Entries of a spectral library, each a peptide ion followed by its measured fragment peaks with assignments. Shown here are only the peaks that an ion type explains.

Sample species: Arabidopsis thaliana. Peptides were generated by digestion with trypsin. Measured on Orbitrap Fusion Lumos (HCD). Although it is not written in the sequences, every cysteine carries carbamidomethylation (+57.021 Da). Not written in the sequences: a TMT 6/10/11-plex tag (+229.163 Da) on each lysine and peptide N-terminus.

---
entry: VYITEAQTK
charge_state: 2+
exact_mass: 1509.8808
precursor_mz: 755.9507
mzs: [136.076, 230.171, 301.245, 329.240, 376.277, 464.309, 477.325, 492.304, 577.394, 587.374, 588.359, 605.388, 676.423, 688.427, 706.438, 746.946, 747.443, 787.458, 805.467, 807.487, 817.471, 835.482, 906.517, 1019.601, 1034.578, 1117.616, 1135.630, 1164.654, 1182.665]
intensities: [5, 100, 40, 61, 33, 6, 24, 61, 7, 3, 3, 52, 30, 3, 16, 7, 11, 4, 20, 5, 5, 29, 72, 22, 19, 5, 8, 3, 60]
label: ["immonium Y", "tag ion", "a(1)", "b(1)", "y(1)", "a(2)", "y(2)", "b(2)", "a(3)", "b(3)-H2O", "y(3)-NH3", "b(3)", "y(4)", "b(4)-H2O", "b(4)", "p-H2O²⁺", "p-NH3²⁺", "y(5)-H2O", "y(5)", "a(5)", "b(5)-H2O", "b(5)", "b(6)", "y(7)", "b(7)", "b(8)-H2O", "b(8)", "y(8)-H2O", "y(8)"]
Assignment confidence: near certain, 99%